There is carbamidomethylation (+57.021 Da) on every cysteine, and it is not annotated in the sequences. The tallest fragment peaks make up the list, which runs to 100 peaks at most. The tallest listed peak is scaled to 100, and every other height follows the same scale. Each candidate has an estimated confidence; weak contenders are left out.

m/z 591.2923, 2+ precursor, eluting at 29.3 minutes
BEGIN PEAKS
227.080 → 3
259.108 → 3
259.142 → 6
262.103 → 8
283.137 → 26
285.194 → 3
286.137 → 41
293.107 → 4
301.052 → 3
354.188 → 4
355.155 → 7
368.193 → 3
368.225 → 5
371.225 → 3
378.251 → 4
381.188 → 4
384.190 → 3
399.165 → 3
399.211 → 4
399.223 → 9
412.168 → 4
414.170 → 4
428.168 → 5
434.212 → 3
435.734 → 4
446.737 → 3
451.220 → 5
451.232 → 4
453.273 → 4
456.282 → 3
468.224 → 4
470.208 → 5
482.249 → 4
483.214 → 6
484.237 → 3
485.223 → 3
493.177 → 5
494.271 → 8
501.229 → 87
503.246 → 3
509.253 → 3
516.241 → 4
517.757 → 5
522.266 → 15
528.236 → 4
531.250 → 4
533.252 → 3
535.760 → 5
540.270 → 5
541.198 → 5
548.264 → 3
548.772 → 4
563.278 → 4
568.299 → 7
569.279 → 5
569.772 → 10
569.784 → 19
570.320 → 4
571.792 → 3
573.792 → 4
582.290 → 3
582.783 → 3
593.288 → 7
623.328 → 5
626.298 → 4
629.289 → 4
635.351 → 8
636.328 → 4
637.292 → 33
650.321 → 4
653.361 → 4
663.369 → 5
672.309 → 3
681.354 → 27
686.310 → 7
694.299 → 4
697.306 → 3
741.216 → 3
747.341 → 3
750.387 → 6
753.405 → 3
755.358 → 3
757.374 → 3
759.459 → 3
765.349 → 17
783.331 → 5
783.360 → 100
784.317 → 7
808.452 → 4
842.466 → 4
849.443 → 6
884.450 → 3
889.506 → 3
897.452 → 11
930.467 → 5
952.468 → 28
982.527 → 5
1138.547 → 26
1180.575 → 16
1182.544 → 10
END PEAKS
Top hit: DAVLPGQPAADGA
Assignment confidence: 99%
Formula: C50H80N14O19 | Share of listed intensity explained: 45% | Backbone bonds with an ion: 7 of 12 | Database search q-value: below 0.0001 | Protein's organism: Caulobacter vibrioides | Neutral mass: 1180.570 Da | Order not fixed by the main ion series: D1-V3, P8-A9, D11-A13
Fragment annotation: 262.10 -> y3, 283.14 -> int(PGQ), 286.14 -> b3, 368.19 -> int(QPAA), 371.23 -> a4, 399.22 -> b4, 451.23 -> int(PGQPA), 483.21 -> y6-H2O, 501.23 -> y6, 522.27 -> int(PGQPAA), 582.29 -> p-H2O++, 582.78 -> p-NH3++, 629.29 -> y7, 653.36 -> a7, 681.35 -> b7, 686.31 -> y8, 765.35 -> y9-H2O, 783.36 -> y9, 849.44 -> b9

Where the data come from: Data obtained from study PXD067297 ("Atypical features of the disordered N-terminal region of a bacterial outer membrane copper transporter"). Organism: Caulobacter vibrioides NA1000. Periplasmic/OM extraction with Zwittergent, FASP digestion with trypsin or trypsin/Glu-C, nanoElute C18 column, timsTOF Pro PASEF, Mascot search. The sample: strain: NA1000; medium: PYE. The protein sample was treated with trypsin for digestion. Spectra were acquired on timsTOF Pro.